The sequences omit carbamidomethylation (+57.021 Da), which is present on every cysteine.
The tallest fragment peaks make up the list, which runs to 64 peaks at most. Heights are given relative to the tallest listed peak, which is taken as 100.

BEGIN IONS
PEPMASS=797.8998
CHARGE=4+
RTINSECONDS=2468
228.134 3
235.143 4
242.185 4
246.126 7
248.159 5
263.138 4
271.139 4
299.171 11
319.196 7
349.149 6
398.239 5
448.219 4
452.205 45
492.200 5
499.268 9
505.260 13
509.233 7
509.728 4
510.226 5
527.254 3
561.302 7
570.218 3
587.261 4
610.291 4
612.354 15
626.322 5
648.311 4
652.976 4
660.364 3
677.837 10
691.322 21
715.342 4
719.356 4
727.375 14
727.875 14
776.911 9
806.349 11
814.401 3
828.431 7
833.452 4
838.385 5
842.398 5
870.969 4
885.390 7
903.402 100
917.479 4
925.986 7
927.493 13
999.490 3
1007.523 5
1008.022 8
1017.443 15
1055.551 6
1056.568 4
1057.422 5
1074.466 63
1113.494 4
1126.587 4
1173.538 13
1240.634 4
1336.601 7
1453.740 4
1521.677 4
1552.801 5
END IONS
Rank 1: VLKCISEVQANNVVLGQYVGNPDGEGEATK (90%)
Modifications: only the fixed ones
Precursor error: -3.7 ppm
Bonds covered: 11 of 29
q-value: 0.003
From protein: Glucose-6-phosphate 1-dehydrogenase (G6PD, P11413)
Residues: 291-320
Observed mass: 3187.570 Da
Peak assignments: 228.134 -> VQ internal, 235.143 -> YV-CO internal, 242.185 -> LK internal, 248.159 -> y2, 263.138 -> YV internal, 271.139 -> VGN internal, 299.171 -> b5-NH3++, 319.196 -> y3, 349.149 -> GQY internal, 398.239 -> VLGQ internal, 448.219 -> GQYV internal, 452.205 -> y9++, 505.260 -> y5, 691.322 -> y7, 806.349 -> y8, 885.390 -> y9-H2O, 903.402 -> y9, 1017.443 -> y10, 1074.466 -> y11, 1173.538 -> y12, 1240.634 -> b23-H2O++, 1336.601 -> y13, 1521.677 -> y15

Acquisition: Organism(s): Homo sapiens. Anti-Flag immunoprecipitation of G6PD, SDS-PAGE band excision, DTT/iodoacetamide, in-gel trypsin digestion, C18 desalting; nano reversed-phase LC (Reprosil, 60 min gradient), Q Exactive Plus positive mode, top-10 HCD. Experimental condition: strain: HEK293T; material: immunoprecipitated Flag-tagged G6PD (gel band); extract: anti-Flag immunoprecipitation, in-gel tryptic digest. Proteolysis: trypsin. Peptides were fragmented with HCD.